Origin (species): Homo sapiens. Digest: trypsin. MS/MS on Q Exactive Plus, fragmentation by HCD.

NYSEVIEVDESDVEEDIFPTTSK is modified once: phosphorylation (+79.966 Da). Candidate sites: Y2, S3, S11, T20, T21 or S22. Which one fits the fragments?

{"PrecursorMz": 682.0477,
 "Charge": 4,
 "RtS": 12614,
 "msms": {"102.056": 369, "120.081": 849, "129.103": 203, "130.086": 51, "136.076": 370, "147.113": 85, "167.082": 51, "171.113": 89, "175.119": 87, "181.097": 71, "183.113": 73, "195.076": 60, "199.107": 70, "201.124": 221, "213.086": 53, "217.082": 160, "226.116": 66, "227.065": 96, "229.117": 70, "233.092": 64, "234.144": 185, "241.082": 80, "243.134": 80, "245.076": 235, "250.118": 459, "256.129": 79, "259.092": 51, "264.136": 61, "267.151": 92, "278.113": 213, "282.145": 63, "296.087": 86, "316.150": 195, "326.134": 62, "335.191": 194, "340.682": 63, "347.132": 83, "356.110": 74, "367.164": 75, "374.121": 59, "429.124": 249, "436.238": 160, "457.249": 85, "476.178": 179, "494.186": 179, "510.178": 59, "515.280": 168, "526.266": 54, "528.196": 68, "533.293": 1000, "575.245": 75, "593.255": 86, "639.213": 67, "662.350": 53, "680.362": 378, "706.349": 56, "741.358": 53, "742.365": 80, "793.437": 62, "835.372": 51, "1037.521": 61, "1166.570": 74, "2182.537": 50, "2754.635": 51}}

With the modification at S11, the peptide reads NYSEVIEVDES(ph)DVEEDIFPTTSK. Evidence: b4+ at 494.186, b5+ at 593.255 and b6+ at 706.349. Fits S11. Does not fit S3. b2+ at 278.113, b4+ at 494.186 and b5+ at 593.255 will fit S11 but will not fit Y2. Supporting ion data: y4+ at 436.238, y5+ at 533.293 and y6+ at 680.362. Fit: S11, not T20.

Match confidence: very high, 99%
Ions assigned: imm E (102.056), imm F (120.081), y1-H2O+ (129.103), y1-NH3+ (130.086), imm Y (136.076), y1+ (147.113), PT-CO internal (171.113), PT-H2O internal (181.097), PT internal (199.107), EV-CO internal (201.124), SE internal (217.082), DE-H2O internal (227.065), EV internal (229.117), y2+ (234.144), EE-H2O internal (241.082), IE internal (243.134), DE internal (245.076), a2+ (250.118), EE internal (259.092), y5++ (267.151), b2+ (278.113), SEV internal (316.150), y3+ (335.191), y6++ (340.682), b3-H2O+ (347.132), EED-H2O internal (356.110), EED internal (374.121), y4+ (436.238), b4-H2O+ (476.178), b4+ (494.186), y5-H2O+ (515.280), y5+ (533.293), b5-H2O+ (575.245), b5+ (593.255), y6-H2O+ (662.350), y6+ (680.362), b6+ (706.349), y7+ (793.437), b7+ (835.372), y9+ (1037.521), y10+ (1166.570)